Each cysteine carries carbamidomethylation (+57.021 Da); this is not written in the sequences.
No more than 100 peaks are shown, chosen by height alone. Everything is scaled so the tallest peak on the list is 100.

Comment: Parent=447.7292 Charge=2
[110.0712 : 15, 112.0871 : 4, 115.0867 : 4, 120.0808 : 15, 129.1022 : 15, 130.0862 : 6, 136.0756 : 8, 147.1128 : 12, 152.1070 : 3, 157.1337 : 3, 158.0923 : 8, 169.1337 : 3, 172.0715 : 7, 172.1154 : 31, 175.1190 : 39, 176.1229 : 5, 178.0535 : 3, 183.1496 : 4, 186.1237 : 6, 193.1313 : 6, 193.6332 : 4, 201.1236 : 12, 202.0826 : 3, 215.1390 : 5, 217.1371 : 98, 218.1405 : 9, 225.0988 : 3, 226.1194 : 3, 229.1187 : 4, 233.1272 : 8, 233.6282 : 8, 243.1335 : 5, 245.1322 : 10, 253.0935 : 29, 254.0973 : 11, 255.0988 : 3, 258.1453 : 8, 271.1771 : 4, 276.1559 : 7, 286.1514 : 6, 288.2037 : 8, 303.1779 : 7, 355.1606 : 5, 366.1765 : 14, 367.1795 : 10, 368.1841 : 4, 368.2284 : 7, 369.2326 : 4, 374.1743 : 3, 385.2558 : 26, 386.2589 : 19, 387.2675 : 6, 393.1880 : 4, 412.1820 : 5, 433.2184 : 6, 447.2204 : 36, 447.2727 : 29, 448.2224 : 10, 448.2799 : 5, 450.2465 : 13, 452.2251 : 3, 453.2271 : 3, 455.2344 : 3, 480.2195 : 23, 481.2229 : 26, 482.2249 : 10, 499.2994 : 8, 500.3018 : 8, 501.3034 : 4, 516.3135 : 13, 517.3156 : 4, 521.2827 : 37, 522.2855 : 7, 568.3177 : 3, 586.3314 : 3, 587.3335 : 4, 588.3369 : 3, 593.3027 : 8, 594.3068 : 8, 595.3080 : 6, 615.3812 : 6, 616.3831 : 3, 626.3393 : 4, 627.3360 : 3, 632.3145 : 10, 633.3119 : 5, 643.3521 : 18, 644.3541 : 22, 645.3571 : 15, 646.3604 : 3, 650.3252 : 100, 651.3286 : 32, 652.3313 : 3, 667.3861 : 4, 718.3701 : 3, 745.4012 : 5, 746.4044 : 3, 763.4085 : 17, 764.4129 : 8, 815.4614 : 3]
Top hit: MIEAFGAR (very high)
Mods: none | Explained intensity: 42% | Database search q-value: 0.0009 | Protein match: O-acetylserine (thiol)-lyase (GQ588_07965, A0A857DJC8) | Location: 103-110 | Order not shown by the fragments: G6-A7
Fragment annotation: 175.1190: y1, 303.1779: y3, 450.2465: y4, 521.2827: y5, 650.3252: y6, 763.4085: y7, 245.1322: b2, 374.1743: b3, 158.0923: y1-NH3, 286.1514: y3-NH3, 433.2184: y4-NH3, 632.3145: y6-H2O, 745.4012: y7-H2O, 217.1371: a2, 215.1390: int(IE-CO), 243.1335: int(IE), 112.0871: imm(R-NH3), 120.0808: imm(F), 176.1229: y1 iso1, 218.1405: a2 iso1, 522.2855: y5 iso1, 633.3119: y6-H2O iso1, 651.3286: y6 iso1, 652.3313: y6 iso2, 746.4044: y7-H2O iso1, 764.4129: y7 iso1
Another precursor seems to contribute: DHINLTGSNPLR, 3+, precursor 446.24. Ions: 253.0935: b2, 288.2037: y2, 366.1765: b3, 385.2558: y3, 480.2195: b4, 499.2994: y4, 586.3314: y5, 593.3027: b5, 643.3521: y6

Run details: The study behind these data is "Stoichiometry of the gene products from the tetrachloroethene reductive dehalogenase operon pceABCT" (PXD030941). The sample comes from Dehalobacter restrictus. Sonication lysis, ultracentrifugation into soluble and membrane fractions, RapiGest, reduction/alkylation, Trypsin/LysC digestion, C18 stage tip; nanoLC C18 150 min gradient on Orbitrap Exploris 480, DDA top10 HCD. Peptides were generated by digestion with trypsin. The mass spectrometer used was Orbitrap Exploris 480, with HCD as the fragmentation method.